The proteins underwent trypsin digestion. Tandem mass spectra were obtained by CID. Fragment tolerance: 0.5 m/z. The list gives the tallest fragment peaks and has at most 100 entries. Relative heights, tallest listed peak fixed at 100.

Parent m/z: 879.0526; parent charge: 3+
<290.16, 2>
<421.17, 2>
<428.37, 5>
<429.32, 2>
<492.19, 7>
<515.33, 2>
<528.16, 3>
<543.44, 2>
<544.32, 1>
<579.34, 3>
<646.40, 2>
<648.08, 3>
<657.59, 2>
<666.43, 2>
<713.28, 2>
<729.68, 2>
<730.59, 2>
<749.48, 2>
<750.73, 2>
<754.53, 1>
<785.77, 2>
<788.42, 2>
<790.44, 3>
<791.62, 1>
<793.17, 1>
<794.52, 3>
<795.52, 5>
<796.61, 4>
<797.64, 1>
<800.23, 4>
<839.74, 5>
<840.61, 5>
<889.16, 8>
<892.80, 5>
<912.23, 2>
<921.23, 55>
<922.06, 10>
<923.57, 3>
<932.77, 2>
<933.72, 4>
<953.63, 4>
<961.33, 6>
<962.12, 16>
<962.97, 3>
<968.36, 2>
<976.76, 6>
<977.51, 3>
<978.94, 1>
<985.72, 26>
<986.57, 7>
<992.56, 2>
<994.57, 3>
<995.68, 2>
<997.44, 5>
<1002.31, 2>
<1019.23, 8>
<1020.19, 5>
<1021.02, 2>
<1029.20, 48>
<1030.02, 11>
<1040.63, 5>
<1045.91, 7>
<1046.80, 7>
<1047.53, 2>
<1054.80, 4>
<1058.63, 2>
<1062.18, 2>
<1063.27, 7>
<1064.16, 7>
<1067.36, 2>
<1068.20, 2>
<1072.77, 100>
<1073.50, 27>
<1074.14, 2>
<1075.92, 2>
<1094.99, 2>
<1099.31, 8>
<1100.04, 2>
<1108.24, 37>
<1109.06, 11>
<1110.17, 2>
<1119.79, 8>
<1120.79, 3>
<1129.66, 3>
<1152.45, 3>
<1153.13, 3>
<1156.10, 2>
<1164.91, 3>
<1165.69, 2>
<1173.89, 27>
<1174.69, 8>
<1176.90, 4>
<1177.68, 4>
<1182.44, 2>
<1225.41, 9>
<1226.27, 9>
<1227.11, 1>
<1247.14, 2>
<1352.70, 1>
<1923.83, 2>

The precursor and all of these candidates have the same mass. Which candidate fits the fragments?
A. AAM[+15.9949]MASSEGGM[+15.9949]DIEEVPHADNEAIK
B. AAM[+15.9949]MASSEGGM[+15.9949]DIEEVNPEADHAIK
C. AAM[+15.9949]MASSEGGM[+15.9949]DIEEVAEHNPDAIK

C fits best. How many b and y ions match? 17 for A, 17 for B and 23 for C.

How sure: 95%
Ions assigned:
- y_7, 794.52
- y_8, 923.57
- y_9, 994.57
- y_14^2, 790.44
- y_18^2, 985.72
- y_19^2, 1029.20
- y_20^2, 1072.77
- y_21^2, 1108.24
- y_22^2, 1173.89
- b_5, 492.19
- b_6, 579.34
- b_22^2, 1153.13
- y_4-H2O, 428.37
- y_9-NH3, 977.51
- y_17^2 or b_18^2, 921.23
- y_4-H2O+i, 429.32
- y_9+i, 995.68